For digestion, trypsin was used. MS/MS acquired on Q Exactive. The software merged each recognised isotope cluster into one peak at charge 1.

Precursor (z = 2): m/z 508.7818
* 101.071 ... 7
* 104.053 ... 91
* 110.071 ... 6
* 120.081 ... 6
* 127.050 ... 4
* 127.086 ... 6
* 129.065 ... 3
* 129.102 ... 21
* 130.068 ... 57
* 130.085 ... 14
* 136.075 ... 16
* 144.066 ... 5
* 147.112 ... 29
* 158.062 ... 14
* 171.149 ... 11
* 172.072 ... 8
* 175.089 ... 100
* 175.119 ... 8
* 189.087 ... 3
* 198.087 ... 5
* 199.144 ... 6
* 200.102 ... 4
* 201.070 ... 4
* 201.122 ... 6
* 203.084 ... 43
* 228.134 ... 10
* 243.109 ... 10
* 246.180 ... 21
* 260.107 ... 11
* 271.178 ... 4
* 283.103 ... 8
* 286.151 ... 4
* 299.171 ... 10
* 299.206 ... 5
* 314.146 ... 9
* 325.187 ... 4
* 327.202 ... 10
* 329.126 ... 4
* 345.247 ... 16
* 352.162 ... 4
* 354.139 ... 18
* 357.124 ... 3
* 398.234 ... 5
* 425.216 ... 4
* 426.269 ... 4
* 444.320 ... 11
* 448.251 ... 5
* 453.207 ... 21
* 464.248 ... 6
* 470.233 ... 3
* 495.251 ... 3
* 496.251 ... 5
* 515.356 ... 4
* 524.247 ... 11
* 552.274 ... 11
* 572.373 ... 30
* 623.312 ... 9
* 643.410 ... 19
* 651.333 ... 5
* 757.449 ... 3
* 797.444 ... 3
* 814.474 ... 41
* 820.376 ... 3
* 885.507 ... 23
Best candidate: MAGNAGAVVVK 99%
PTMs: none | Elemental formula: C43H77N13O13S | Precursor mass error: +0.6 ppm | Cleavages seen: 10 of 10 | Neutral mass: 1015.549 Da | Residues whose order the peaks leave open: none
Fragment assignments:
* 101.071 ... 7 [int(AG-CO)]
* 104.053 ... 91 [M immonium]
* 110.071 ... 6 [unassigned]
* 120.081 ... 6 [unassigned]
* 127.050 ... 4 [unassigned]
* 127.086 ... 6 [unassigned]
* 129.065 ... 3 [int(AG)]
* 129.102 ... 21 [y1-H2O+]
* 130.068 ... 57 [unassigned]
* 130.085 ... 14 [y1-NH3+]
* 136.075 ... 16 [unassigned]
* 144.066 ... 5 [unassigned]
* 147.112 ... 29 [y1+]
* 158.062 ... 14 [unassigned]
* 171.149 ... 11 [int(VV-CO)]
* 172.072 ... 8 [int(GN)]
* 175.089 ... 100 [a2+]
* 175.119 ... 8 [unassigned]
* 189.087 ... 3 [unassigned]
* 198.087 ... 5 [unassigned]
* 199.144 ... 6 [int(VV)]
* 200.102 ... 4 [int(AGA)]
* 201.070 ... 4 [unassigned]
* 201.122 ... 6 [unassigned]
* 203.084 ... 43 [b2+]
* 228.134 ... 10 [int(GAV)]
* 243.109 ... 10 [int(AGN)]
* 246.180 ... 21 [y2+]
* 260.107 ... 11 [b3+]
* 271.178 ... 4 [unassigned]
* 283.103 ... 8 [unassigned]
* 286.151 ... 4 [unassigned]
* 299.171 ... 10 [int(AGAV)]
* 299.206 ... 5 [unassigned]
* 314.146 ... 9 [int(AGNA)]
* 325.187 ... 4 [unassigned]
* 327.202 ... 10 [int(GAVV)]
* 329.126 ... 4 [unassigned]
* 345.247 ... 16 [y3+]
* 352.162 ... 4 [unassigned]
* 354.139 ... 18 [unassigned]
* 357.124 ... 3 [b4-NH3+]
* 398.234 ... 5 [unassigned]
* 425.216 ... 4 [unassigned]
* 426.269 ... 4 [unassigned]
* 444.320 ... 11 [y4+]
* 448.251 ... 5 [unassigned]
* 453.207 ... 21 [unassigned]
* 464.248 ... 6 [unassigned]
* 470.233 ... 3 [unassigned]
* 495.251 ... 3 [unassigned]
* 496.251 ... 5 [unassigned]
* 515.356 ... 4 [y5+]
* 524.247 ... 11 [unassigned]
* 552.274 ... 11 [unassigned]
* 572.373 ... 30 [y6+]
* 623.312 ... 9 [unassigned]
* 643.410 ... 19 [y7+]
* 651.333 ... 5 [unassigned]
* 757.449 ... 3 [y8+]
* 797.444 ... 3 [y9-NH3+]
* 814.474 ... 41 [y9+]
* 820.376 ... 3 [unassigned]
* 885.507 ... 23 [y10+]